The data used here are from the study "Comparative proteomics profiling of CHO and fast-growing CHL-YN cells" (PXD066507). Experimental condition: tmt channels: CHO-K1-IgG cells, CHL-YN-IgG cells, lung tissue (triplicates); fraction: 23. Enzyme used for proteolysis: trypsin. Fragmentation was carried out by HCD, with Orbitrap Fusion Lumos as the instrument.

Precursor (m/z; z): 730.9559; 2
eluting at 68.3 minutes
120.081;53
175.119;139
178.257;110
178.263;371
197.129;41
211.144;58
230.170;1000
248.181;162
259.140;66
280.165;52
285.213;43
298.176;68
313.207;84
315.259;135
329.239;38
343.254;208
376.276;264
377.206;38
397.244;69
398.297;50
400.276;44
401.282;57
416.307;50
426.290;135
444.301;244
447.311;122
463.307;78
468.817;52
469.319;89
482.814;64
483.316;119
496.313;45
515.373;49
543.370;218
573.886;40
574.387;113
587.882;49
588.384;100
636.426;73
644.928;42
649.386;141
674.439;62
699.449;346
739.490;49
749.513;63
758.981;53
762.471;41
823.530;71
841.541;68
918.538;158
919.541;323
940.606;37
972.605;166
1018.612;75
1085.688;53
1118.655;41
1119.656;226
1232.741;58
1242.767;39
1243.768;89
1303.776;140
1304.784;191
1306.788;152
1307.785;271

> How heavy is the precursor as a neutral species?
Computed: 1459.897 Da. Method: (m/z − 1.00728) × 2.

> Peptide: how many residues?
11 amino acid residues.

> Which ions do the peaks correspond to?
y1+ +R 175.119
y8+ 918.538
y10+ +TV 1118.655
b1+ +(+229.16)-L 343.254
b2+ +T 444.301
b3+ +V 543.370
b5+ +PV 739.490
y2-NH3+ 259.140
b2-H2O+ 426.290
a1+ 315.259
a2+ 416.307
a3+ 515.373
imm F 120.081
cleaved tag 230.170

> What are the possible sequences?
(+229.16)-LTVPVTVVFTR, probability 0.99

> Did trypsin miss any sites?
No, none.

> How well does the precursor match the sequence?
The deviation from the calculated m/z of 730.9555 is +0.5 ppm.

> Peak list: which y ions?
y1, y8 and y10.

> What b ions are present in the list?
b1, b2, b3 and b5.